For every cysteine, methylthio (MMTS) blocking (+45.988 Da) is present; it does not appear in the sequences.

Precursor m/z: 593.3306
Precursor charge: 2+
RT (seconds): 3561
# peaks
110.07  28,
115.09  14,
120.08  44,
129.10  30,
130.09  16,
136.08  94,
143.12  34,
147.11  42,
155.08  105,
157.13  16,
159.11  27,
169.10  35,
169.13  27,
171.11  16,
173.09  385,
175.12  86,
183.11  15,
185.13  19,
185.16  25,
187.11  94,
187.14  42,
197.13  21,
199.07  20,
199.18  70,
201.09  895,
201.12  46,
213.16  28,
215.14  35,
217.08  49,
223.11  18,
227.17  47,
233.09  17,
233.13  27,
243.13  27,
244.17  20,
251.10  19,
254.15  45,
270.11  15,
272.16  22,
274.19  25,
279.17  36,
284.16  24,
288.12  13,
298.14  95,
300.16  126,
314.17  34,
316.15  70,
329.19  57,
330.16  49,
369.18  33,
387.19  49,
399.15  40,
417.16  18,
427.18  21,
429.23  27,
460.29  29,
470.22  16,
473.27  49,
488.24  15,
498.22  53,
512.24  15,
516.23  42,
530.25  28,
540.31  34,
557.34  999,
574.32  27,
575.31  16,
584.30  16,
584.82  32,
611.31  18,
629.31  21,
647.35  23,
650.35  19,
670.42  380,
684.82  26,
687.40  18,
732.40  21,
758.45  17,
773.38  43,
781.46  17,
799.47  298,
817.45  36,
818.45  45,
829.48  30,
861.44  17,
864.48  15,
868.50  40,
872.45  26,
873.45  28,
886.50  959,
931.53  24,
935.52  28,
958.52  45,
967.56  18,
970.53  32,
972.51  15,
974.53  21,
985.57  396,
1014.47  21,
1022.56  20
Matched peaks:
y1: 175.12
y2: 274.19
y4: 460.29
y5: 557.34
y5^2: 279.17
y6: 670.42
y7: 799.47
y8: 886.50
y9: 985.57
b2: 201.09
b3: 300.16
b4: 387.19
b5: 516.23
b6: 629.31
y5-NH3: 540.31
y7-H2O: 781.46
y9-H2O: 967.56
b4-H2O: 369.18
b5-H2O: 498.22
b6-H2O: 611.31
a2: 173.09
a3: 272.16
a5: 488.24
p-NH3^2: 584.82
internal-VS-CO: 159.11
internal-VS-H2O: 169.10
internal-VS: 187.11
internal-SE-H2O: 199.07
internal-EL-CO: 215.14
internal-SE: 217.08
internal-EL: 243.13
internal-PSV: 284.16
internal-EVS-H2O: 298.14
internal-EVS: 316.15
internal-SEL: 330.16
internal-VSEL: 429.23
Sequence: AEVSELPSVVR [0.99]
Modified residues: none | Molecular formula: C51H88N14O18 | Explained intensity: 74%

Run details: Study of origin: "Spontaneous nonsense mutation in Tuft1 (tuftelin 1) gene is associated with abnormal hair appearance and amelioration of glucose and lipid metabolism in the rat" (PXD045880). The material is from Rattus norvegicus. The sample: strain: BXH6 recombinant inbred; material: liver; genotype: Tuft1 nonsense mutant. Protease: trypsin. MS2 spectra: HCD, acquired on Orbitrap Exploris 480.